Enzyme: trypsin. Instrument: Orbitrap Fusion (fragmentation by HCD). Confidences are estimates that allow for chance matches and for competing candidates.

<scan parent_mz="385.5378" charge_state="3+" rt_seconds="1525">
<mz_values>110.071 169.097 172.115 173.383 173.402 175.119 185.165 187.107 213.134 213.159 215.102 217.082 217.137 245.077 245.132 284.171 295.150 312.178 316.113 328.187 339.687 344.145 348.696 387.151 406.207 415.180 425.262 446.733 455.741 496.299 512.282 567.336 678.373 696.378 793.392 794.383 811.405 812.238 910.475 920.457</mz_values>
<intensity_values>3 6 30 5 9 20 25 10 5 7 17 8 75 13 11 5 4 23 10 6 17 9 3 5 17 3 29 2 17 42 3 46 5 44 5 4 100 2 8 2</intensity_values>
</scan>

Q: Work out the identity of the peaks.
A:
m/z 175.12: y1
m/z 312.18: y2
m/z 425.26: y3
m/z 213.13: y3²⁺
m/z 496.30: y4
m/z 567.34: y5
m/z 284.17: y5²⁺
m/z 696.38: y6
m/z 348.70: y6²⁺
m/z 811.41: y7
m/z 406.21: y7²⁺
m/z 910.48: y8
m/z 455.74: y8²⁺
m/z 512.28: y9²⁺
m/z 245.13: b2
m/z 295.15: y2-NH3
m/z 678.37: y6-H2O
m/z 339.69: y6-H2O²⁺
m/z 793.39: y7-H2O
m/z 794.38: y7-NH3
m/z 446.73: y8-H2O²⁺
m/z 217.14: a2
m/z 185.17: internal-LV-CO
m/z 187.11: internal-VD-CO
m/z 213.16: internal-LV
m/z 215.10: internal-VD
m/z 217.08: internal-DE-CO
m/z 245.08: internal-DE
m/z 316.11: internal-DEA
m/z 328.19: internal-LVD
m/z 344.15: internal-VDE
m/z 387.15: internal-DEAA
m/z 415.18: internal-VDEA
m/z 110.07: H immonium

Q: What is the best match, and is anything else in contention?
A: MLVDEAALHR
Probability: 0.99
Close rivals: none close

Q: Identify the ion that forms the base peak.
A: m/z 811.405 represents y7, namely the last 7 residues (DEAALHR), charge 1+.

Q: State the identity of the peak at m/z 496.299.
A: m/z 496.299 corresponds to y4, i.e. the last 4 residues (ALHR), charge 1+.

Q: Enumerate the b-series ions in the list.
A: b2.

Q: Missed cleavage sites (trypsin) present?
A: Missed sites: 0.